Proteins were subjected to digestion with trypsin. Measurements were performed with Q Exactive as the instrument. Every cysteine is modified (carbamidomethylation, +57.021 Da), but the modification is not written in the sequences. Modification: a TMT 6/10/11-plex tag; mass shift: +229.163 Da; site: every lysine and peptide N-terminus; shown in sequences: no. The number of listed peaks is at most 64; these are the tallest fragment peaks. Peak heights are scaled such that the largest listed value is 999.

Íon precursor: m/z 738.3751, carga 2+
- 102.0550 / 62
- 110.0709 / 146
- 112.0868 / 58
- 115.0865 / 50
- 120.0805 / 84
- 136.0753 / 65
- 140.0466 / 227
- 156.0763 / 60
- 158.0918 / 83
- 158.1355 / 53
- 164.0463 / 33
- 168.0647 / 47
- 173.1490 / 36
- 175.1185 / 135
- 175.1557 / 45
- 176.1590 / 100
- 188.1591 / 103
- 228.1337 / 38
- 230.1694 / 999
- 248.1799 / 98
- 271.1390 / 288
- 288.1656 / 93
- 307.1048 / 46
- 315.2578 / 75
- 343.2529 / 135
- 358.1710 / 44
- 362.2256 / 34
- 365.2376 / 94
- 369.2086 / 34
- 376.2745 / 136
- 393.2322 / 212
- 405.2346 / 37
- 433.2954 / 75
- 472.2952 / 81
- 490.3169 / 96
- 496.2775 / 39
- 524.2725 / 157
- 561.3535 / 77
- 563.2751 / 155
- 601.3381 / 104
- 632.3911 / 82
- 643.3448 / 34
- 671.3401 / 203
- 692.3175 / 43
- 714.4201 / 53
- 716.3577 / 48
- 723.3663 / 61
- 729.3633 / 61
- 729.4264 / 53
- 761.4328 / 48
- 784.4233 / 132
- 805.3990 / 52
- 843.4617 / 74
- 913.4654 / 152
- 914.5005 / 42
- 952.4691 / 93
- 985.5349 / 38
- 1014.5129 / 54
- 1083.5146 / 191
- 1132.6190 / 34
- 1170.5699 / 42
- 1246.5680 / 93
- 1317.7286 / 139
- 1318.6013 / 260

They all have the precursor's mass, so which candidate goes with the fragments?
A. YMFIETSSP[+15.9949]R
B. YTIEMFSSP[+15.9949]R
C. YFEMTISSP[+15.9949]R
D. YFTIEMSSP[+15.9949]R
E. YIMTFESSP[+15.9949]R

YMFIETSSP[+15.9949]R, choice A. Ion matches (b and y): 13 for A, 5 for B, 5 for C, 5 for D and 5 for E.

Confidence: 90%
Fragment assignments: {"175.12": "y_1+", "288.17": "y_2+", "563.28": "y_5+", "692.32": "y_6+", "805.40": "y_7+", "952.47": "y_8+", "1083.51": "y_9+", "393.23": "b_1+", "524.27": "b_2+", "671.34": "b_3+", "784.42": "b_4+", "913.47": "b_5+", "1014.51": "b_6+", "158.09": "y_1-NH3+", "271.14": "y_2-NH3+", "358.17": "y_3-NH3+", "1170.57": "b_8-H2O+", "365.24": "a_1+", "496.28": "a_2+", "643.34": "a_3+", "729.36": "precursor-H2O++", "102.06": "E immonium", "112.09": "R-NH3 immonium", "120.08": "F immonium", "136.08": "Y immonium", "230.17": "whole tag"}